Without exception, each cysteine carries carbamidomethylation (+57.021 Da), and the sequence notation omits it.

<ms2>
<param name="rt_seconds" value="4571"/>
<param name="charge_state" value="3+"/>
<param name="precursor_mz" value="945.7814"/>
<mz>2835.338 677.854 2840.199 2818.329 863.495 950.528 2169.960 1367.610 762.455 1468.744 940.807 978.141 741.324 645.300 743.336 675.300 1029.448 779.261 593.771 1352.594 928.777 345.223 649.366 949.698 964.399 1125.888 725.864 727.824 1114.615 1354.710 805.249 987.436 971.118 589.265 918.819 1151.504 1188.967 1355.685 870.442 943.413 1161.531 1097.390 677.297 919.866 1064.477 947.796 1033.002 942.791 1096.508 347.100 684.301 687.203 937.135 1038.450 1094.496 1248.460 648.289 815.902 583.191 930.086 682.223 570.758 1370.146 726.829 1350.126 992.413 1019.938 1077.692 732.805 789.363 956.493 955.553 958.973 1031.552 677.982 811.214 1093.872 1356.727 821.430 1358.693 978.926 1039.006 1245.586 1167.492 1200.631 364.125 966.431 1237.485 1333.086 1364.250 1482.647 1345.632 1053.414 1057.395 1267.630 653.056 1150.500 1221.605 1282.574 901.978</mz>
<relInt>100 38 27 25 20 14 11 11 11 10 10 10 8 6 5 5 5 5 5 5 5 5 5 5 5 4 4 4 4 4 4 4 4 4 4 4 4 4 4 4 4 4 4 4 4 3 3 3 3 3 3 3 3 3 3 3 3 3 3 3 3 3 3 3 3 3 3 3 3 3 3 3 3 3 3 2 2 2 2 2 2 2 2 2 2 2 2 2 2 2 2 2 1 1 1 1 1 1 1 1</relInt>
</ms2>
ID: SNKWENYNMSLNPGSYSTLDFVIR
Match confidence: fairly confident, 90%
Modified residues: none; Calculated mass: 2834.3334 Da; Intensity explained: 47%; Source protein: SprB (sprB, A1E5U5); Protein positions: 843-866; Organism: Flavobacterium johnsoniae; Stretches of unproven order: S1-E5, Y7-M9, S10-L11, P13-G14, S15-Y16, F21-R24
Matched peaks:
precursor: 2835.338
y12++: 677.854
y7: 863.495
y8: 950.528
b19-NH3: 2169.960
b11: 1367.610
y6: 762.455
y13: 1468.744
b12++: 741.324
b5: 645.300
b11-H2O++: 675.300
y5: 649.366
y13-H2O++: 725.864
y12: 1354.710
b20++: 1151.504
b16++: 943.413
b11++: 684.301
b12-NH3++: 732.805
y18++: 1039.006
b9: 1167.492
y10: 1200.631
b10-NH3: 1237.485

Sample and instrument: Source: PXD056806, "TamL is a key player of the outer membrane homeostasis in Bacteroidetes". The sample was sourced from Flavobacterium johnsoniae. The sample: medium: CYE medium. The digesting enzyme was trypsin. The instrument in this experiment was timsTOF Pro.